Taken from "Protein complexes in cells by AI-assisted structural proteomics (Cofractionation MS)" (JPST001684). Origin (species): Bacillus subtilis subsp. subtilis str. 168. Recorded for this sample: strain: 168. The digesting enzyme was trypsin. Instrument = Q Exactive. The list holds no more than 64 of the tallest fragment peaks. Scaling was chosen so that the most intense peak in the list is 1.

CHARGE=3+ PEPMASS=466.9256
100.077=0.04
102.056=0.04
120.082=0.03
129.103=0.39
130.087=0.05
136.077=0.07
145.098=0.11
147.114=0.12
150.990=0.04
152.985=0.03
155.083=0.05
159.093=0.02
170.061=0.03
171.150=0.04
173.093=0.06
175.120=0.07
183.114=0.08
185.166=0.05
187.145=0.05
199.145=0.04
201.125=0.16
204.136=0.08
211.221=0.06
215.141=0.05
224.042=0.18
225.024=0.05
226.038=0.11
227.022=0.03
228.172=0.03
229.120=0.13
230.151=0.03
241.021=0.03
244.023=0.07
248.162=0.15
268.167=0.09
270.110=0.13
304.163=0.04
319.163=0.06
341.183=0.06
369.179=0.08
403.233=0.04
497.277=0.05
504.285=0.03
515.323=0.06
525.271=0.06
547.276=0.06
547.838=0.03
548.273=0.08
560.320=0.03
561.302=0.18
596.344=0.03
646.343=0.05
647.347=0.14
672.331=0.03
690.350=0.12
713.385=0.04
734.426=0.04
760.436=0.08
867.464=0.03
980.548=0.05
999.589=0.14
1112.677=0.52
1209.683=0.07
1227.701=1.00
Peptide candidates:
#1 VKPGDVLEGTVQ[Deamidated]R [90%]
Bonds covered: 9 of 12 | Protein's organism: Bacillus subtilis | Stretches of unproven order: V1-K2, P3-D5
Ions assigned:
175.120,y1
304.163,y2
403.233,y3
504.285,y4
561.302,y5
690.350,y6
228.172,b2
497.277,b5
596.344,b6
672.331,y6-H2O
183.114,b4-NH3++
102.056,imm(E)